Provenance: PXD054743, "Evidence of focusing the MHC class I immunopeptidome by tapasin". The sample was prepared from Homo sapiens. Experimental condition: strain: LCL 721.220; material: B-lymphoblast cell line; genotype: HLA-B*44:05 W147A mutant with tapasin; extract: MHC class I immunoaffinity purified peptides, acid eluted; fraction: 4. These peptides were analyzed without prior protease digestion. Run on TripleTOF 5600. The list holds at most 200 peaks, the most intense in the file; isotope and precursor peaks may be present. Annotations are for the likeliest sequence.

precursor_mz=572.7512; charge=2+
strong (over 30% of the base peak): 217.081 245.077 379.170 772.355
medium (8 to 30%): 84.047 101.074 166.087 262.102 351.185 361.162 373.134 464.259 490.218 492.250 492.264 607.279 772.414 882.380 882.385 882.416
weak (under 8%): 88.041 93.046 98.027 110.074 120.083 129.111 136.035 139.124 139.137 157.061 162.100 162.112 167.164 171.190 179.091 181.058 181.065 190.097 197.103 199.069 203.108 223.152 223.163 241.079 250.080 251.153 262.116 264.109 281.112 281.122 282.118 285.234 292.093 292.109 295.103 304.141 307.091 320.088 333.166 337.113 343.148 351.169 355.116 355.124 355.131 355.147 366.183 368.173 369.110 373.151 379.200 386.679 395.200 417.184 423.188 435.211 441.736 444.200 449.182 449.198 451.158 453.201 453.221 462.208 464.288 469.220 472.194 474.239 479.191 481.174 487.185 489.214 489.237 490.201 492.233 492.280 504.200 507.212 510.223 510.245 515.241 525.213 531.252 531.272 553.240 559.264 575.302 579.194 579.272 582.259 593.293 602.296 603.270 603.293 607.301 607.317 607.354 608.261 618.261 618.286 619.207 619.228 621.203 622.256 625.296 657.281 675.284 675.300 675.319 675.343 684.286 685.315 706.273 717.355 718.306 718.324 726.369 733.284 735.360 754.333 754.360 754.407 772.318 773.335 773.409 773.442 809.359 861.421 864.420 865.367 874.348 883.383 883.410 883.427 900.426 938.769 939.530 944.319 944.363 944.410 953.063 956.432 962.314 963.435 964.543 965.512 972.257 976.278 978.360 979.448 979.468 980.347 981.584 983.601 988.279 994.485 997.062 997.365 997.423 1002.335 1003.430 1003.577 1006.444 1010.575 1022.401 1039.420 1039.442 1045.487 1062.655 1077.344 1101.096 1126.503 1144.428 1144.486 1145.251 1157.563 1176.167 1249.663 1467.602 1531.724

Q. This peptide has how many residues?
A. 10 residues long.

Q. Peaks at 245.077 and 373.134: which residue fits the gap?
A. That is a gap of 128.057, so it matches glutamine (Q) (residue mass 128.059).

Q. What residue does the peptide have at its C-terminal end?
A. It is phenylalanine (F).

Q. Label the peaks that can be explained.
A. 772.36 y7, 217.08 a2, 245.08 b2, 379.17 internal-PGSH, 607.28 internal-PGSHID, 492.25 internal-PGSHI, 84.05 E-H2O immonium, 373.13 b3, 882.42 y8-H2O, 166.09 y1, 531.25 y4, 490.20 b9++, 110.07 H immonium, 282.12 internal-GSH, 754.36 y7-H2O, 900.43 y8, 618.29 y5, 453.20 internal-SHID, 395.20 internal-GSHI, 281.11 y2, 883.41 y8-H2O 13C, 386.68 y7++, 264.11 internal-GSH-H2O, 120.08 F immonium, 1144.49 precursor, 675.32 y6, 883.43 y8-H2O 13C, 88.04 a1, 355.12 b3-H2O, 733.28 b7-H2O, 657.28 y6-H2O, 515.24 y9++

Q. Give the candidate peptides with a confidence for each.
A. DEQPGSHIDF (0.99)

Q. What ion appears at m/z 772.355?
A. mz=772.355; ion=y7; description=the last 7 residues (PGSHIDF), charge 1+

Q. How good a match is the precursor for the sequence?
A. Taking 572.7489 as the calculated m/z, the error equals +4.0 ppm.